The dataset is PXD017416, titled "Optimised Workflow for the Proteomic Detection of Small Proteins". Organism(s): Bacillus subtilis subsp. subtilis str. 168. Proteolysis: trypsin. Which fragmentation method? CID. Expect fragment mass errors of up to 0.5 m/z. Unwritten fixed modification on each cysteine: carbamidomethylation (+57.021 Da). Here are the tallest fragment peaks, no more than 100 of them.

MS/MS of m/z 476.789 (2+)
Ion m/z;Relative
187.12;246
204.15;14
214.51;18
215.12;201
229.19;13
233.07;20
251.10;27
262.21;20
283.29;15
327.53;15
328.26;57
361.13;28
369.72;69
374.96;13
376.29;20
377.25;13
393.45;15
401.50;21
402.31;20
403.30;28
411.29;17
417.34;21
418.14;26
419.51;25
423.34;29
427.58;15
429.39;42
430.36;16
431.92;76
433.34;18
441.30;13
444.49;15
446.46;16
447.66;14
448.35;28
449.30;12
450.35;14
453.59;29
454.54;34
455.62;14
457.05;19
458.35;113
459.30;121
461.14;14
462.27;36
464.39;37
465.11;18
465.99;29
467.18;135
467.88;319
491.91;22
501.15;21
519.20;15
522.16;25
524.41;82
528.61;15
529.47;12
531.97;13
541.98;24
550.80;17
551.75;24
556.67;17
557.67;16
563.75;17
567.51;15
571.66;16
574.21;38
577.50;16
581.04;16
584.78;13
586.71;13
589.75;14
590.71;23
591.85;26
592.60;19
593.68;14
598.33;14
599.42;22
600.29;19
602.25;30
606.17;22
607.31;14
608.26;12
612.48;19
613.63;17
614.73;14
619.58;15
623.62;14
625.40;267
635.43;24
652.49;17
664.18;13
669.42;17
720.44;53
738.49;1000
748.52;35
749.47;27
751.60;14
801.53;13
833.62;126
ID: TIITYKLT 75%; or TLITYKLT 20%
Measured neutral mass: 951.563 Da
Peaks accounted for (top candidate): {"524.41": "y4", "625.40": "y5", "738.49": "y6", "215.12": "b2", "328.26": "b3", "429.39": "b4", "833.62": "b7", "187.12": "a2", "467.88": "precursor-H2O++", "430.36": "b4 iso1"}